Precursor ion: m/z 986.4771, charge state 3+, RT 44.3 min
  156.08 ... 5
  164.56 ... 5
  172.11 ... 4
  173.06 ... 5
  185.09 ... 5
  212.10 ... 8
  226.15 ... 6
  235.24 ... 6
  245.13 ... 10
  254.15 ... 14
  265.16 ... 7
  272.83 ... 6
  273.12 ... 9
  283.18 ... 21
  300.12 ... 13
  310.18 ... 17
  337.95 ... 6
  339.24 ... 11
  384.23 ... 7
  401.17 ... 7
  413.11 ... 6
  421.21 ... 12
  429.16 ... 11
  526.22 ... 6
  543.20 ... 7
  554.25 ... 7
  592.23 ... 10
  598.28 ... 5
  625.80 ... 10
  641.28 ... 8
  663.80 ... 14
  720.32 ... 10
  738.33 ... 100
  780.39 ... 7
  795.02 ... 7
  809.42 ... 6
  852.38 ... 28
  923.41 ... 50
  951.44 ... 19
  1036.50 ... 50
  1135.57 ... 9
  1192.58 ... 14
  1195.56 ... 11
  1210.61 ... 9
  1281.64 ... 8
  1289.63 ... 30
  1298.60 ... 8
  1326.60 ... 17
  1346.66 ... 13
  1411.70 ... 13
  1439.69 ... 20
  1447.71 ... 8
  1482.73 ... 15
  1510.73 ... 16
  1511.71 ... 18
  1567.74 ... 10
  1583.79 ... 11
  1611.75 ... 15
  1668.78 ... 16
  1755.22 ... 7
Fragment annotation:
m/z 173.06: b2
m/z 185.09: internal-PS
m/z 212.10: internal-NP
m/z 245.13: internal-PF
m/z 254.15: internal-PGV
m/z 300.12: internal-PSD
m/z 310.18: y2
m/z 421.21: y3-18
m/z 429.16: internal-PSDE
m/z 554.25: y4
m/z 592.23: internal-PSDEY
m/z 598.28: b11^2+
m/z 641.28: y5
m/z 663.80: b12^2+
m/z 720.32: y6-18
m/z 738.33: y6
m/z 852.38: y7
m/z 923.41: y8
m/z 951.44: b9
m/z 1036.50: y9
m/z 1135.57: y10
m/z 1192.58: y11
m/z 1195.56: b11
m/z 1289.63: y12
m/z 1298.60: a12
m/z 1326.60: b12
m/z 1346.66: y13
m/z 1439.69: b13
m/z 1447.71: y14
m/z 1482.73: a14
m/z 1510.73: b14
m/z 1611.75: b15
m/z 1668.78: b16
Hits:
1) GN[+0.9840]GASMYIRPFMIATGPGVIANPSDEYK: fairly confident, 95%
Theoretical neutral mass: 2956.4099 Da
Precursor error: -0.2 ppm
Share of listed intensity explained: 73%
Measured neutral mass: 2956.409 Da
Residues whose order the peaks leave open: G1-N2, G3-R9, P10-F11, D25-E26, Y27-K28

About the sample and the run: The sample was prepared from Flavobacterium johnsoniae UW101. Sample details: strain: UW101; extract: SDS-PAGE gel bands, trypsin digest. The digestion used trypsin. The peptides were measured on Orbitrap Fusion Lumos.